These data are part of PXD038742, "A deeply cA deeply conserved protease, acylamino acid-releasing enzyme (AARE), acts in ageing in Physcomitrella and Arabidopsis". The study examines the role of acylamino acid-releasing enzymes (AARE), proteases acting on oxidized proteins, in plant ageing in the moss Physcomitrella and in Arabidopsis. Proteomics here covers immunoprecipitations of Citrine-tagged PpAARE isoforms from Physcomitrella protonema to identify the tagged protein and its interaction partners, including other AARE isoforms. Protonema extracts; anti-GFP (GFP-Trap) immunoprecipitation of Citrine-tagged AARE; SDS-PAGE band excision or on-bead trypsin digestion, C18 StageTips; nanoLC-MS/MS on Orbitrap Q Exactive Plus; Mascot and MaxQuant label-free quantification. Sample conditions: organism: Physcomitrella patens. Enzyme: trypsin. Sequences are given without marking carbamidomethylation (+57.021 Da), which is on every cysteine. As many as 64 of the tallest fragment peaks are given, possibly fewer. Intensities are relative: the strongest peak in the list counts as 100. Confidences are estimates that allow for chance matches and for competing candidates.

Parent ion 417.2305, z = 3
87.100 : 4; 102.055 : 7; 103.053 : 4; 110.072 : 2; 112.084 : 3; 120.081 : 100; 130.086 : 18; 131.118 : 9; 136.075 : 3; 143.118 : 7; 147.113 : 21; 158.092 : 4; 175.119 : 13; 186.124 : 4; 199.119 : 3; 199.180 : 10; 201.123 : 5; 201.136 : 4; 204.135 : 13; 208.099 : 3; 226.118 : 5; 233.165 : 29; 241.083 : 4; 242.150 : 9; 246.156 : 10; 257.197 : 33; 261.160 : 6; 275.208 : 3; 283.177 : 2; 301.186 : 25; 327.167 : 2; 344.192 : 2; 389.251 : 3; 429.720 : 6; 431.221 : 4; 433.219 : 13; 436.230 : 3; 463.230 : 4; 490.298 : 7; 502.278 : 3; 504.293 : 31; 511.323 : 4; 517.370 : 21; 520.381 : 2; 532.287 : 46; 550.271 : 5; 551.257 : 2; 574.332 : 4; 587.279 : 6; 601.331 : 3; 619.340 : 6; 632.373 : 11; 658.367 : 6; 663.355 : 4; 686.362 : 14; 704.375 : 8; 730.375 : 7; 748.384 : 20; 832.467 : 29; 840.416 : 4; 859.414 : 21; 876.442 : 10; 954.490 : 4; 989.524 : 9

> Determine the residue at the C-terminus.
The residue is lysine (K).

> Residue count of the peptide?
Residue count: 10.

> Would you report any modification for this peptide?
Negative.

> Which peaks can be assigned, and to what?
y1 +K = 147.113 | y2 +K = 275.208 | y3 +N = 389.251 | y4 +T = 490.298 | y5 +E = 619.340 | y6 +E = 748.384 | y7 +Q = 876.442 | y8 +L = 989.524 | b2 +FL = 261.160 | y1-NH3 = 130.086 | y2-H2O = 257.197 | y5-H2O = 601.331 | y6-H2O = 730.375 | y7-NH3 = 859.414 | y7-H2O^2+ = 429.720 | a2 = 233.165 | internal TNK = 344.192 | E immonium = 102.055 | F immonium = 120.081

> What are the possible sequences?
FLLQEETNKK, very high, 99%

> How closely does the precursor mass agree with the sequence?
By calculation the m/z is 417.2311, which means an error of -1.4 ppm.

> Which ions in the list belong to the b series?
b2.